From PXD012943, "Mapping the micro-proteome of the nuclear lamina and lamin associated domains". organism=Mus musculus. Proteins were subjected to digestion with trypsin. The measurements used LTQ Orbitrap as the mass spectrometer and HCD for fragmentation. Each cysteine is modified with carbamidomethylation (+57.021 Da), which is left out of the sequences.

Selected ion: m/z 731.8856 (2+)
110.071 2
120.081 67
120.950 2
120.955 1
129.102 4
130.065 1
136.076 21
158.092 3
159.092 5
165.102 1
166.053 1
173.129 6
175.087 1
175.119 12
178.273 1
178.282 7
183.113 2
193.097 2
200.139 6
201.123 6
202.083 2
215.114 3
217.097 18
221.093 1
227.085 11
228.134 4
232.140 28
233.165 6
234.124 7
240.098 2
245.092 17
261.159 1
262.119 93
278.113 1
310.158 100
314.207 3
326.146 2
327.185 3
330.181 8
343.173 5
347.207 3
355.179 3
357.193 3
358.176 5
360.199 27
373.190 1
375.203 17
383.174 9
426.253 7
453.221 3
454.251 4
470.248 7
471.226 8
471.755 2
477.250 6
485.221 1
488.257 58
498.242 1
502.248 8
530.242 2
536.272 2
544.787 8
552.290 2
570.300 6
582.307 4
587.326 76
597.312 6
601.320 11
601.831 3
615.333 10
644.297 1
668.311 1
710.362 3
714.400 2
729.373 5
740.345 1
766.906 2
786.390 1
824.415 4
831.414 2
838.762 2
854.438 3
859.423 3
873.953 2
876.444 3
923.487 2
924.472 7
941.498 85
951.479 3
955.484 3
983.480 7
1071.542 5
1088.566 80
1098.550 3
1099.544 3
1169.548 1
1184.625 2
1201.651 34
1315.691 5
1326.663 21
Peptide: FNLFK(+226.08)VQQGR (highly likely)
Modified residues: biotinylation on K5
Chemical formula: C67H103N19O16S
Mass error: +1.1 ppm
Backbone bonds with an ion: 9 of 9
Measured neutral mass: 1461.757 Da
Order not fixed by the main ion series: none
Matched peaks: [(120.081, "imm. F"), (158.092, "y_1-NH3"), (175.119, "y_1"), (200.139, "NL-CO internal"), (215.114, "y_2-NH3"), (228.134, "NL internal"), (232.140, "y_2"), (233.165, "LF-CO internal"), (234.124, "a_2"), (245.092, "b_2-NH3"), (261.159, "LF internal"), (262.119, "b_2"), (343.173, "y_3-NH3"), (347.207, "a_3"), (357.193, "b_3-H2O"), (358.176, "b_3-NH3"), (360.199, "y_3"), (375.203, "b_3"), (426.253, "K(+226.08)V-CO internal"), (454.251, "K(+226.08)V internal"), (470.248, "y_4-H2O"), (471.226, "y_4-NH3"), (488.257, "y_4"), (502.248, "FK(+226.08) internal"), (536.272, "y_7-NH3²⁺"), (544.787, "y_7²⁺"), (552.290, "b_7²⁺"), (570.300, "y_5-NH3"), (582.307, "K(+226.08)VQ internal"), (587.326, "y_5"), (601.320, "FK(+226.08)V internal"), (615.333, "LFK(+226.08) internal"), (710.362, "K(+226.08)VQQ internal"), (714.400, "LFK(+226.08)V internal"), (729.373, "NLFK(+226.08) internal"), (859.423, "b_5-NH3"), (876.444, "b_5"), (924.472, "y_6-NH3"), (941.498, "y_6"), (1071.542, "y_7-NH3"), (1088.566, "y_7"), (1184.625, "y_8-NH3"), (1201.651, "y_8"), (1315.691, "y_9")]